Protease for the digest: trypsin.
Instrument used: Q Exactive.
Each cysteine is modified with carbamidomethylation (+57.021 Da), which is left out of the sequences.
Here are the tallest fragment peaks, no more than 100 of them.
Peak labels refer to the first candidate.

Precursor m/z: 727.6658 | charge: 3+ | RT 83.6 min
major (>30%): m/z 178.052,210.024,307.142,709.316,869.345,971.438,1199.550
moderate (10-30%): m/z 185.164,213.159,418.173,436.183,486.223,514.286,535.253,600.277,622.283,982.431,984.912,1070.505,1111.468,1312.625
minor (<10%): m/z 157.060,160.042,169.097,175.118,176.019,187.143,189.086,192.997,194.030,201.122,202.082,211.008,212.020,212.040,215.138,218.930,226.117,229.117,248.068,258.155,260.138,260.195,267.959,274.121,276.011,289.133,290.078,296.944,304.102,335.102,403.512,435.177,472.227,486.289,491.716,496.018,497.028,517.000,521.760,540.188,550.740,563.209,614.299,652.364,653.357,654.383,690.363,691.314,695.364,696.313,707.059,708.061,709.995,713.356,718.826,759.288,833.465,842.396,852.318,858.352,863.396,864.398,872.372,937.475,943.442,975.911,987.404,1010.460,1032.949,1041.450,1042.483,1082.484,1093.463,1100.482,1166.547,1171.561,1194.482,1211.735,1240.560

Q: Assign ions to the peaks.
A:
| m/z | ion |
|---|---|
| 307.142 | y2+ +CK |
| 436.183 | y3+ +E |
| 535.253 | y4+ +V |
| 622.283 | y5+ +S |
| 709.316 | y6+ +S |
| 869.345 | y7+ +C |
| 435.177 | y7++ |
| 982.431 | y8+ +L |
| 491.716 | y8++ |
| 1111.468 | y9+ +E |
| 984.912 | y16++ |
| 1041.450 | y17++ +L |
| 213.159 | b2+ +VL |
| 713.356 | b6+ |
| 842.396 | b7+ +E |
| 971.438 | b8+ +E |
| 486.223 | b8++ |
| 1070.505 | b9+ +V |
| 1199.550 | b10+ +E |
| 600.277 | b10++ |
| 1312.625 | b11+ +L |
| 289.133 | y2-H2O+ |
| 418.173 | y3-H2O+ |
| 852.318 | y7-NH3+ |
| 1093.463 | y9-H2O+ |
| 975.911 | y16-H2O++ |
| 1032.949 | y17-NH3++ |
| 864.398 | b15-H2O++ |
| 185.164 | a2+ |
| 943.442 | a8+ |
| 1171.561 | a10+ |
| 201.122 | int(EV-CO) |
| 229.117 | int(EV) |
| 248.068 | int(CS) |
| 274.121 | int(LC) |
| 290.078 | int(EC) |
| 335.102 | int(CSS) |

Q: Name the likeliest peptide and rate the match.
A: VLNDRDEEVELCSSVECK (very strong)

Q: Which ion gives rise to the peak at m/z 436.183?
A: You are looking at y3+ at m/z 436.183, which corresponds to the last 3 residues (ECK), charge 1+.